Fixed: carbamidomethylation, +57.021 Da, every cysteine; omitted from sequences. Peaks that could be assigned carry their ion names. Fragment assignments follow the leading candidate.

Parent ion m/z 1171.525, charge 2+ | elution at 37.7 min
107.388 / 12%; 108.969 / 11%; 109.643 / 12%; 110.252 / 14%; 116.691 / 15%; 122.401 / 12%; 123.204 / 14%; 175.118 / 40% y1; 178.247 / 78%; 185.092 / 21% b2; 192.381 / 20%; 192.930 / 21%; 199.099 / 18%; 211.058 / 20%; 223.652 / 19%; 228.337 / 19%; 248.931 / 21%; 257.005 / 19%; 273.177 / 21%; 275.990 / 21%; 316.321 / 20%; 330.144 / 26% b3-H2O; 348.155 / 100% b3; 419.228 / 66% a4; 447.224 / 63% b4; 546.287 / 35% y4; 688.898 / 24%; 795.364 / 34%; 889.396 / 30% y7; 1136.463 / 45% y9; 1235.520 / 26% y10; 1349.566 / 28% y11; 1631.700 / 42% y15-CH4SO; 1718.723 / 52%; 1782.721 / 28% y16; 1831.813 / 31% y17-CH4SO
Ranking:
  PSYVLSGAAM[+15.9949]NVCSNNDELER | very strong, 99%
Elemental formula: C95H152N28O37S2
Bond coverage: 10 of 20
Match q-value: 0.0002
Neutral mass: 2341.035 Da

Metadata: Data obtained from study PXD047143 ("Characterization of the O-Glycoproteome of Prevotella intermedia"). The sample was prepared from Prevotella intermedia ATCC 25611 = DSM 20706. The sample: strain: ATCC 25611. The protein sample was treated with trypsin for digestion. Instrument used: Orbitrap Fusion Lumos.